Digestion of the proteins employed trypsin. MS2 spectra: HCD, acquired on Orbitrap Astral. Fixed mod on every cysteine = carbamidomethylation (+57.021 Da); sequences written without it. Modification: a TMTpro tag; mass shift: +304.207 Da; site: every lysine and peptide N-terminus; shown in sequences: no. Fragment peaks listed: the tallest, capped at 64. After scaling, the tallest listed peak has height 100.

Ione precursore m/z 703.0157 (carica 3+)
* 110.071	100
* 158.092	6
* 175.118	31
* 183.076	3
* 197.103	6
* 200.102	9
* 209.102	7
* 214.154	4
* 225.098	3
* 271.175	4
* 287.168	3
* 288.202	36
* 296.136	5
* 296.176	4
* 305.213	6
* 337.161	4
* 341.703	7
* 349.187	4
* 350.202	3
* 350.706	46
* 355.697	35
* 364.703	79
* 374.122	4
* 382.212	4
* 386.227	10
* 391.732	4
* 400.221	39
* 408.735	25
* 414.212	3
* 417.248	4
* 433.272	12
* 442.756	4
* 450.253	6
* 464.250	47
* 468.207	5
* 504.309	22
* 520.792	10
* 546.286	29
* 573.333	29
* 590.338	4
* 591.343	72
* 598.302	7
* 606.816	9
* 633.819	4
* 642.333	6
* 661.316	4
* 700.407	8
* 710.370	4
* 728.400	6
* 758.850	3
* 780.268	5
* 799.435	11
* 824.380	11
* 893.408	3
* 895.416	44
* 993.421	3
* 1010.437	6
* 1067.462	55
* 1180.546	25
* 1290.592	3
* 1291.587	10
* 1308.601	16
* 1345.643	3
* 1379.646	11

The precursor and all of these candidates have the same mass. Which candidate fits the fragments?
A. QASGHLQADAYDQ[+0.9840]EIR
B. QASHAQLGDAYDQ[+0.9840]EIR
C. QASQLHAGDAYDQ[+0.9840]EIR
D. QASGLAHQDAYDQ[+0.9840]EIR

B, namely QASHAQLGDAYDQ[+0.9840]EIR.

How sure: 0.99
Peaks accounted for: 110.07 -> H immonium, 158.09 -> y1-NH3+, 175.12 -> y1+, 197.10 -> int. SH-CO, 200.10 -> int. AQ, 209.10 -> int. HA, 225.10 -> int. SH, 271.18 -> y2-NH3+, 288.20 -> y2+, 296.14 -> int. ASH, 305.21 -> whole tag, 337.16 -> int. HAQ, 355.70 -> b4-H2O++, 364.70 -> b4++, 400.22 -> b5++, 417.25 -> y3+, 433.27 -> b1+, 464.25 -> b6++, 504.31 -> b2+, 520.79 -> b7++, 546.29 -> y4+, 573.33 -> b3-H2O+, 591.34 -> b3+, 598.30 -> b9-NH3++, 606.82 -> b9++, 633.82 -> b10-NH3++, 642.33 -> b10++, 661.32 -> y5+, 700.41 -> a4+, 728.40 -> b4+, 758.85 -> y13++, 799.44 -> b5+, 824.38 -> y6+, 895.42 -> y7+, 993.42 -> y8-NH3+, 1010.44 -> y8+, 1067.46 -> y9+, 1180.55 -> y10+, 1290.59 -> y11-H2O+, 1291.59 -> y11-NH3+, 1308.60 -> y11+, 1379.65 -> y12+